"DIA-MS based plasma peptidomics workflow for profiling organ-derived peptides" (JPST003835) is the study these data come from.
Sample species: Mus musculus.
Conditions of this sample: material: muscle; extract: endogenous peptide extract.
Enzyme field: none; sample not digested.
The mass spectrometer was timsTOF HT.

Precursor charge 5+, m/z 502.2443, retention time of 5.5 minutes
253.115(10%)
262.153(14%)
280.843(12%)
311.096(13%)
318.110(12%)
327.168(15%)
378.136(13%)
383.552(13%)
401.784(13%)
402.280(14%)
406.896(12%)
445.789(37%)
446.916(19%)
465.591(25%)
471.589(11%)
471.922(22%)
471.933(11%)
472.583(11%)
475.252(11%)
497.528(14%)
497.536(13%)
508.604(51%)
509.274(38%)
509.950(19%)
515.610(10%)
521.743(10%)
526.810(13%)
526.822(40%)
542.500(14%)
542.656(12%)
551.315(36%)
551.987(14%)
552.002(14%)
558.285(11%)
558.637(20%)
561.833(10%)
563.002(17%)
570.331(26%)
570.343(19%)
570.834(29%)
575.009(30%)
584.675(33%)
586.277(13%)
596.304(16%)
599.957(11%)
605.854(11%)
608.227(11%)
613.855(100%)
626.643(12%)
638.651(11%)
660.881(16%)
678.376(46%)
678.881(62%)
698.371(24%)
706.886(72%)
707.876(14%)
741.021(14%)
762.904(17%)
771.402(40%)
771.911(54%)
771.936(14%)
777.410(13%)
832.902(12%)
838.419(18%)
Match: ISSSSDGSNMEGESSYSKRKKSR [probable]
Modifications: none
Calculated mass: 2506.1718 Da
Error: +5.3 ppm
Explained intensity: 38%
Backbone bonds with an ion: 9 of 22
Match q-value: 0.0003
From protein: Seminal vesicle secretory protein 4 (Svs4, P18419)
Observed mass: 2506.185 Da
Matched peaks:
| m/z | ion |
|---|---|
| 262.153 | y2 |
| 471.589 | y12³⁺ |
| 526.822 | y8²⁺ |
| 558.285 | y14³⁺ |
| 561.833 | y9-NH3²⁺ |
| 570.331 | y9²⁺ |
| 570.834 | y9²⁺ M+1 |
| 596.304 | y15³⁺ |
| 613.855 | y10²⁺ |
| 678.376 | y11²⁺ |
| 678.881 | y11²⁺ M+1 |
| 698.371 | y12-NH3²⁺ |
| 706.886 | y12²⁺ |
| 762.904 | y13-NH3²⁺ |
| 771.402 | y13²⁺ |